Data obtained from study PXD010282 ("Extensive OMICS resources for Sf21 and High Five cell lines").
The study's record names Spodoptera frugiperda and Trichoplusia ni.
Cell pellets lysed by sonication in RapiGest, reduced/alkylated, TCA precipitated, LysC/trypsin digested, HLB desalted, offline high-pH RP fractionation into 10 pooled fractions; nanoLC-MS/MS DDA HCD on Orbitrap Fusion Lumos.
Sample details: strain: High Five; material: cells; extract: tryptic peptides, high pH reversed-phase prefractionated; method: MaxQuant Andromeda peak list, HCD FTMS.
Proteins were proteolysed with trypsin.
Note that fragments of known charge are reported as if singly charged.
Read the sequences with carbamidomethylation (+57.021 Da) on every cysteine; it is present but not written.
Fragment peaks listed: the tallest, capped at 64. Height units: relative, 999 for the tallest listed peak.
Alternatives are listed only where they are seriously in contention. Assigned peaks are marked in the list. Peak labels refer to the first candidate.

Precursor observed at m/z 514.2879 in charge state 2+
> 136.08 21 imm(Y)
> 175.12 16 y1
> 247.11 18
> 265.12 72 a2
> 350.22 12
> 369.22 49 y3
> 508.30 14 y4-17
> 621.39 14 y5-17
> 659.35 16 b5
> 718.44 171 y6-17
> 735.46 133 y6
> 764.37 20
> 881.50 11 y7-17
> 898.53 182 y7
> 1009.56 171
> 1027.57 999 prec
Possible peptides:
- EYPLRPPR [almost certain, 99%]
PTMs: none
Chemical formula: C47H74N14O12
Calculated mass: 1026.5611 Da
Mass error: +0.2 ppm